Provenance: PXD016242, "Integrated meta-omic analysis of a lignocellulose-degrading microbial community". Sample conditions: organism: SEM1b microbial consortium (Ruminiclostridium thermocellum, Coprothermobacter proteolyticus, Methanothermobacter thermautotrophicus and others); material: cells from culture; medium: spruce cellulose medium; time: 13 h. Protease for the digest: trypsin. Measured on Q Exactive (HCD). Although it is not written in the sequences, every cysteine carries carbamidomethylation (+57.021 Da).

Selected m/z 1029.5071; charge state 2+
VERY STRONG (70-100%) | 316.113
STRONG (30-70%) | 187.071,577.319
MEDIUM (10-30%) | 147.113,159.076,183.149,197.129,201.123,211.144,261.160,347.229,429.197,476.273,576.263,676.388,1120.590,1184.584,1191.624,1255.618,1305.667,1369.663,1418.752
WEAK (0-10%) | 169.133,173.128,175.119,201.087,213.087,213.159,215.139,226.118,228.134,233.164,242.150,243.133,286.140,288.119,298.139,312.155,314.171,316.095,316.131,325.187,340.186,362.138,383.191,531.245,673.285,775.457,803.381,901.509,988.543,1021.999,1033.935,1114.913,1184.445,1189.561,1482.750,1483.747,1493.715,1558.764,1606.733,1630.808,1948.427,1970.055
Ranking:
* DAELFLNAFM[+15.9949]DVVTETVK (almost certain)
PTMs: oxidation on M10
Theoretical neutral mass: 2057.0027 Da
Explained intensity: 73%
Bonds covered: 13 of 17
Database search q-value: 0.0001
From protein: DNA-binding protein HU (hup, B5Y7J1)
Location: 20-37
Protein's organism: Coprothermobacter proteolyticus
Order not fixed by the main ion series: D1-A2, F9-D11, T16-V17
Peak labels:
- 147.113: y1
- 347.229: y3
- 476.273: y4
- 577.319: y5
- 676.388: y6
- 775.457: y7
- 1184.584: y10
- 1255.618: y11
- 1369.663: y12
- 1482.750: y13
- 187.071: b2
- 316.113: b3
- 429.197: b4
- 576.263: b5
- 1120.590: y10-CH4SO
- 1191.624: y11-CH4SO
- 1305.667: y12-CH4SO
- 1418.752: y13-CH4SO
- 159.076: a2
- 288.119: a3
- 173.128: int(VT-CO)
- 201.087: int(AE)
- 201.123: int(VT)
- 215.139: int(EL-CO)
- 228.134: int(LN)
- 233.164: int(LF-CO)
- 243.133: int(EL)
- 261.160: int(LF)
- 314.171: int(AEL)
- 362.138: int(M[+15.9949]DV)
- 1483.747: y13+i